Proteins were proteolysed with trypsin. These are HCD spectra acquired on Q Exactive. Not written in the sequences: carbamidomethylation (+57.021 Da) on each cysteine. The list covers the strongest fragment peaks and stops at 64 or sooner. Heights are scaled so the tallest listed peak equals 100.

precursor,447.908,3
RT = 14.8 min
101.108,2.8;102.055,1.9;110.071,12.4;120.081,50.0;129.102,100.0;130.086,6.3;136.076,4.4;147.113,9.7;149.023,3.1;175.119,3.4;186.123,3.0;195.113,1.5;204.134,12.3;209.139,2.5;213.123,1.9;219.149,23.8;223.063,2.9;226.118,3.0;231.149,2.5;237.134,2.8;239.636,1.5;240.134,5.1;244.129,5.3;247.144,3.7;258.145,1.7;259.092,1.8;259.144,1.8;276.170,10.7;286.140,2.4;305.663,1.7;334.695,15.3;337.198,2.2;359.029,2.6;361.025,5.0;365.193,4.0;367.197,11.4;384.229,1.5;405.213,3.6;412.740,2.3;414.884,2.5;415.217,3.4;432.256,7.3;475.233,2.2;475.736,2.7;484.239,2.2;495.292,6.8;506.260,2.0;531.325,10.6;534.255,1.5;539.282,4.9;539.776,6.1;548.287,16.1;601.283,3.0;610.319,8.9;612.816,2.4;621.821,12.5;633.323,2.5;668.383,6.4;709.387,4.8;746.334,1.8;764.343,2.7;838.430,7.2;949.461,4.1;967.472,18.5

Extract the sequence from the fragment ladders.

With a charge of 3+, the precursor at m/z 447.908 amounts to 1340.702 Da as a neutral molecule.

y series, reading in from the C-terminus, initial value water plus a proton (19.018):
y1 147.113: +128.095 = K
y2 204.134: +57.021 = G
y3 367.197: +163.063 = Y
y4 495.292: +128.095 = K
y5 610.319: +115.027 = D
y6 709.387: +99.068 = V
y7 838.430: +129.043 = possibly E
y8 967.472: +129.042 = E
MH+ - last y ion: 374.24 = a gap that this step does not resolve

b ladder from the N-terminus, baseline proton = 1.007:
b2 247.144: +246.137 = a gap that may be F + V (this step gives no order)
b 633.323: +386.179 = a gap that this step does not resolve

Between the cleavages of b 247.144 and y 967.472, by the precursor mass: 128.10 = K

From these steps alone: {246.137}KE{129.043}VDKYGK.

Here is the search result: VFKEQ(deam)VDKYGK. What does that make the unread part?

- VF: calculated 246.137, observed 246.137
- Q(deam): calculated 129.043, observed 129.043
Whole peptide: calculated 1340.698 Da, measured 1340.702.

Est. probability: 99%
Peak identities: 147.113 (y1 +K), 204.134 (y2 +G), 367.197 (y3 +Y), 495.292 (y4 +K), 610.319 (y5 +D), 305.663 (y5++), 709.387 (y6 +V), 838.430 (y7 +Q(deam)), 967.472 (y8 +E), 484.239 (y8++), 548.287 (y9++ +K), 621.821 (y10++ +F), 414.884 (y10+++), 247.144 (b2 +VF), 633.323 (b5 +KEQ(deam)), 129.102 (y1-H2O), 130.086 (y1-NH3), 186.123 (y2-H2O), 239.636 (y4-NH3++), 949.461 (y8-H2O), 475.233 (y8-H2O++), 539.282 (y9-H2O++), 539.776 (y9-NH3++), 612.816 (y10-H2O++), 244.129 (b4-NH3++), 219.149 (a2), 240.134 (internal KE-H2O), 258.145 (internal KE), 259.092 (internal EQ(deam)), 276.170 (internal FK), 405.213 (internal FKE), 506.260 (internal VDKY), 534.255 (internal FKEQ(deam)), 101.108 (immonium K), 102.055 (immonium E), 120.081 (immonium F), 136.076 (immonium Y), 415.217 (y10+++ 13C)